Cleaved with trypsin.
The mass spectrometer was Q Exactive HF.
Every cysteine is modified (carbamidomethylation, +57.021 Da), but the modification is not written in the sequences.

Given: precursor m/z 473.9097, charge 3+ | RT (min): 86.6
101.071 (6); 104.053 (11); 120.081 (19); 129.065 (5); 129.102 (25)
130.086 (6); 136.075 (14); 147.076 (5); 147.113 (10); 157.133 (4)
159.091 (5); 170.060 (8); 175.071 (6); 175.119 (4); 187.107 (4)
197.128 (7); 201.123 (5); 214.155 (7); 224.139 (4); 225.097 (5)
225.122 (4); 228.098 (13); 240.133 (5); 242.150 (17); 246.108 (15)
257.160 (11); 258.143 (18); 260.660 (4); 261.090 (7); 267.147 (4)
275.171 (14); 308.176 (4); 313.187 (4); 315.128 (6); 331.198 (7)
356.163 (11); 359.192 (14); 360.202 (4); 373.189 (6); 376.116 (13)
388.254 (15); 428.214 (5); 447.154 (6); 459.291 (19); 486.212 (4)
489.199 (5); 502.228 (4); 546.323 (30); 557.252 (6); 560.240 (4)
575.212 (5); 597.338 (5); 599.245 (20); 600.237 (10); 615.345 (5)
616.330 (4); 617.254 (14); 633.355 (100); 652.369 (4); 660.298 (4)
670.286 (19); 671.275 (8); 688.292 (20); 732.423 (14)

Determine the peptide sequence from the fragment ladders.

A precursor at m/z 473.9097 with charge 3+ means a neutral mass of 1418.707 Da.

y ladder, read from the C-terminal end, beginning with water plus a proton (19.018):
y1 147.113: +128.095 = K
y2 275.171: +128.058 = Q
y3 388.254: +113.083 = L/I
y4 459.291: +71.037 = A
y5 546.323: +87.032 = S
y6 633.355: +87.032 = S
y7 732.423: +99.068 = V
Subtract the last y ion from the whole peptide (MH+): 687.29 = a gap, not read here

b ions read from the N-terminal end; the starting point is a proton (1.007):
b2 242.150: +241.143 = a gap, perhaps L/I + Q
b3 373.189: +131.039 = M
b4 502.228: +129.039 = E
b5 617.254: +115.026 = D
b6 688.292: +71.038 = A

From these steps alone: (241.143 Da)MEDAVSSALQK. L stands for leucine or isoleucine, which have the same mass.

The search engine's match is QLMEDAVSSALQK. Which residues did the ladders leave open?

241.143: QL, 241.143 by calculation
The whole peptide comes to 1418.708 Da, against 1418.707 measured.

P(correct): 99%
Peaks accounted for: 101.07: a1, 104.05: Imm-M, 129.10: y1-H2O, 130.09: y1-NH3, 147.08: SS-CO internal, 147.11: y1, 175.07: SS internal, 187.11: VS internal, 214.16: a2, 224.14: b2-H2O, 225.12: b2-NH3, 228.10: SSA-H2O internal, 242.15: b2, 246.11: SSA internal, 257.16: y2-H2O, 258.14: y2-NH3, 261.09: ME internal, 275.17: y2, 308.18: y6-H2O 2+, 313.19: ALQ internal, 356.16: b3-NH3, 359.19: SSAL internal, 373.19: b3, 376.12: MED internal, 388.25: y3, 447.15: MEDA internal, 459.29: y4, 489.20: LMED internal, 502.23: b4, 546.32: y5, 599.25: b5-H2O, 600.24: b5-NH3, 615.35: y6-H2O, 616.33: y6-NH3, 617.25: b5, 633.36: y6, 660.30: a6, 670.29: b6-H2O, 671.28: b6-NH3, 688.29: b6, 732.42: y7